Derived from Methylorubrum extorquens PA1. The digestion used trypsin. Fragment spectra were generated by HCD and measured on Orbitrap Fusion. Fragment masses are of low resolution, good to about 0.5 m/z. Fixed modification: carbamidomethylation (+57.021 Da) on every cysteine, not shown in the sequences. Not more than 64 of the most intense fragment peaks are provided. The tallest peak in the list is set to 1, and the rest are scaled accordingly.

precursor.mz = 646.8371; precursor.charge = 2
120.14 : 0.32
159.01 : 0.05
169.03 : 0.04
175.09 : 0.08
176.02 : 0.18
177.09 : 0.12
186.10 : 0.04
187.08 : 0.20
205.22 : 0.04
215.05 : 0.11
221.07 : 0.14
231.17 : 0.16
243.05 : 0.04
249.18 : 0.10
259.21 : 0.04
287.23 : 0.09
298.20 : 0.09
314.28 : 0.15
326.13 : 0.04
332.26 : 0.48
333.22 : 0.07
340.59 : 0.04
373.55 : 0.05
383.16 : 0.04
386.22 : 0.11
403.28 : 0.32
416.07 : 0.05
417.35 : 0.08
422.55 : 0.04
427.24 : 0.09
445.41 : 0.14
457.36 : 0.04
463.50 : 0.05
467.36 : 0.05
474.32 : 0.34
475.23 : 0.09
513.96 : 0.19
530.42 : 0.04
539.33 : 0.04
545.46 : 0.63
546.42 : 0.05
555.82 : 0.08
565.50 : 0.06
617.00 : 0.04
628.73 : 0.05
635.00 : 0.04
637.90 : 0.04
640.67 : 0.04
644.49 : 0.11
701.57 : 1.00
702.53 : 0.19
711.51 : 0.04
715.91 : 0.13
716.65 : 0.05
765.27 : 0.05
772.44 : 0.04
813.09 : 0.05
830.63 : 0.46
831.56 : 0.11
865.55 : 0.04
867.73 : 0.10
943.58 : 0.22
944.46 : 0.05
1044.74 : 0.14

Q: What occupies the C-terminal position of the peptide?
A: Arginine, i.e. R.

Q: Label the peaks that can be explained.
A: 701.57: y7, 545.46: y5, 332.26: b3-18, 830.63: y8, 474.32: y4, 403.28: y3, 943.58: y9, 702.53: y7 13C, 513.96: y10-18^2, 231.17: b2-18, 221.07: a2, 1044.74: y10, 445.41: b4-18, 831.56: y8 13C, 386.22: y3-17, 644.49: y6, 249.18: b2, 475.23: y4 13C, 175.09: y1, 416.07: y8^2, 944.46: y9 13C, 546.42: y5 13C, 457.36: y4-17

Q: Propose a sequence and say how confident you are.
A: FTTLEGVAAPMR - 99%

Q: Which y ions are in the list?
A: y1, y3, y4, y5, y6, y7, y8, y9 and y10.

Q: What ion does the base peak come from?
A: Identity of m/z 701.57: y7 - the last 7 residues (GVAAPMR), charge 1+.

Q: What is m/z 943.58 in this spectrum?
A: Peak at m/z 943.58, assigned y9: the last 9 residues (LEGVAAPMR), charge 1+.

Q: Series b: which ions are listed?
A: b2.